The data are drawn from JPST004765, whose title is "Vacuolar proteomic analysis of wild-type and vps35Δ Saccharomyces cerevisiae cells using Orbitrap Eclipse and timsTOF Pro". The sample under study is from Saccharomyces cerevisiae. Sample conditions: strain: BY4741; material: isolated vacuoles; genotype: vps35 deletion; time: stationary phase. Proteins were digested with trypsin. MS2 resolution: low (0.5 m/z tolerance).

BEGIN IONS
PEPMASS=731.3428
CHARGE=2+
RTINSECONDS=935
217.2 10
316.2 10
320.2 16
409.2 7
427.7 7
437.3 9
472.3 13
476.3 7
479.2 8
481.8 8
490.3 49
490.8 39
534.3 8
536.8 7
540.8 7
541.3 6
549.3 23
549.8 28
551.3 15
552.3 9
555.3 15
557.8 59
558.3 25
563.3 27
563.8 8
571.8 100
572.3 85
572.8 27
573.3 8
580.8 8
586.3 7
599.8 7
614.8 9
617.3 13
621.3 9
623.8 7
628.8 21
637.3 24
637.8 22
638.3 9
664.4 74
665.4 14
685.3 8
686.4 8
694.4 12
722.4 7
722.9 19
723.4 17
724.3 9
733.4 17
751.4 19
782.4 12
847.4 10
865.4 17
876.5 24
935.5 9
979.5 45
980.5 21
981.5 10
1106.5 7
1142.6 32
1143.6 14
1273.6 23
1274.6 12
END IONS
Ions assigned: 320.2 y3 +MIG; 437.3 b4; 551.3 b5 +N; 664.4 b6 +I; 751.4 b7 +S; 865.4 b8 +N; 979.5 b9 +N; 490.3 b9 2+; 1142.6 b10 +Y; 571.8 b10 2+; 1273.6 b11 +M; 637.3 b11 2+; 534.3 b5-NH3; 733.4 b7-H2O; 847.4 b8-H2O; 409.2 a4; 722.4 precursor-H2O 2+; 665.4 b6 13C; 980.5 b9 13C; 1143.6 b10 13C; 1274.6 b11 13C
Proposed peptides: {"GHLENISNNYMIG": "almost certain, 99%"}
Elemental formula: C62H96N18O21S
Theoretical neutral mass: 1460.6718 Da
Matched intensity: 44%
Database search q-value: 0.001
Protein match: Aconitate hydratase, mitochondrial (ACO1, P19414)
Taxon: Saccharomyces cerevisiae
Precursor neutral mass: 1460.671 Da
Termini: one end was not made by the enzyme
Order not shown by the fragments: G1-E4, I12-G13